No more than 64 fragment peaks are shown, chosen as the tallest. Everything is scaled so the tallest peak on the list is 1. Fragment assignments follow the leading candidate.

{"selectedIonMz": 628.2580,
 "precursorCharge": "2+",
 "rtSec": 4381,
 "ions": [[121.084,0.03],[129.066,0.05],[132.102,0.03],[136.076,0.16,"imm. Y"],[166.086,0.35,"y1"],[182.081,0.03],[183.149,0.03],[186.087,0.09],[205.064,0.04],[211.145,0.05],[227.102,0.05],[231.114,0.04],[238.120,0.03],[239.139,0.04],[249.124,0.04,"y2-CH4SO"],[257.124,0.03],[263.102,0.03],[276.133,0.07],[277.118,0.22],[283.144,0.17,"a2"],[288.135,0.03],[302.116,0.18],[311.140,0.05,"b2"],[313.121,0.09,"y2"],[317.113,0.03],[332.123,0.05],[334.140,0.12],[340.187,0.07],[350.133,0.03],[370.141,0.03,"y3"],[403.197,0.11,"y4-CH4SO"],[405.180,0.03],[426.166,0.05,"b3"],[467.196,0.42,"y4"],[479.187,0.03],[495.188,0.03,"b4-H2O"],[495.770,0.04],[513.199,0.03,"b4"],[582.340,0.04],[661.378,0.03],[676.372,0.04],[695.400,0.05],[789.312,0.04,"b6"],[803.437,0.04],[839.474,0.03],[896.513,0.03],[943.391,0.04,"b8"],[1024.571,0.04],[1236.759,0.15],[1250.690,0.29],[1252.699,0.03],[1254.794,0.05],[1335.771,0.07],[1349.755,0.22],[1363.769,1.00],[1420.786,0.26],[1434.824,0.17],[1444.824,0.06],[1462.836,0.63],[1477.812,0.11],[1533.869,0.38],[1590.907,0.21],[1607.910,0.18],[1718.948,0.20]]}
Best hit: YFDSFEPGM[Oxidation]F 99%
Modifications: oxidation on M9 | Monoisotopic mass: 1254.4903 Da | Mass error: +8.8 ppm | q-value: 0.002 | Protein match: ADP-ribosylation factor-like protein 6-interacting protein 6 (ARL6IP6, Q8N6S5) | Organism: Homo sapiens | Observed mass: 1254.501 Da | Order taken from the database: Y1-F2, F5-E6

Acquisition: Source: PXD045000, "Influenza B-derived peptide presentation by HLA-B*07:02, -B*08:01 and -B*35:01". The sample was sourced from Homo sapiens. Cryomilled cell lysis, HLA-I immunoaffinity purification with W6/32, acid elution, RP-HPLC fractionation pooled into 9 pools, iRT peptides spiked; DDA LC-MS/MS on Q Exactive Plus. The sample: strain: C1R.B*35:01; material: B-lymphoblastoid cells; genotype: transfected with HLA-B*35:01; treatment: uninfected; extract: HLA class I peptides immunopurified with W6/32 antibody; fraction: pool 7. Digestion protocol: none (no protease).